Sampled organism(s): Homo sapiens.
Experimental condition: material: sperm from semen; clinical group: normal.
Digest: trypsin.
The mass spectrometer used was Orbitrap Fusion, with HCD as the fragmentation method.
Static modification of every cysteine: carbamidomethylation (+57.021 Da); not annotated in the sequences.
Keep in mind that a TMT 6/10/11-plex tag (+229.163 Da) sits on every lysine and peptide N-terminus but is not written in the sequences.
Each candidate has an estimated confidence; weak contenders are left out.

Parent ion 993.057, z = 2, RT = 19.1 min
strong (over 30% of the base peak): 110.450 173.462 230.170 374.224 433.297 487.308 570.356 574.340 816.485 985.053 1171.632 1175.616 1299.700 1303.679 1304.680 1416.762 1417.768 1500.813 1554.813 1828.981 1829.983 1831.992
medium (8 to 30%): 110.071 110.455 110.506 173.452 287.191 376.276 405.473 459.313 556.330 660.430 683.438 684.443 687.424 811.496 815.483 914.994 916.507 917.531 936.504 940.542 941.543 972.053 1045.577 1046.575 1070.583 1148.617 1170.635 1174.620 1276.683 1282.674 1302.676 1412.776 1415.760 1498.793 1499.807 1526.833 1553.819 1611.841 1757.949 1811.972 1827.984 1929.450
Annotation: 376.276 -> y1+ +K; 433.297 -> y2+ +G; 570.356 -> y3+ +H; 683.438 -> y4+ +I; 811.496 -> y5+ +Q; 940.542 -> y6+ +E; 1170.635 -> y8+ +TE; 287.191 -> b1+ +G; 374.224 -> b2+ +S; 487.308 -> b3+ +I; 574.340 -> b4+ +S; 687.424 -> b5+ +I; 815.483 -> b6+ +Q; 1045.577 -> b8+ +TE; 1174.620 -> b9+ +E; 1302.676 -> b10+ +Q; 1415.760 -> b11+ +I; 556.330 -> b4-H2O+; 459.313 -> a3+; 110.071 -> H immonium; 230.170 -> intact tag
Assignment: GSISIQTEEQIHGK
Probability correct: 99%
Lower-ranked matches: nothing close
Modifications: only the fixed ones
Elemental formula: C80[13C]8H147N21[15N]2O28
Calculated mass: 1984.0995 Da
Intensity explained: 34%
Backbone bonds with an ion: 12 of 13
Organism: Homo sapiens
Observed mass: 1984.099 Da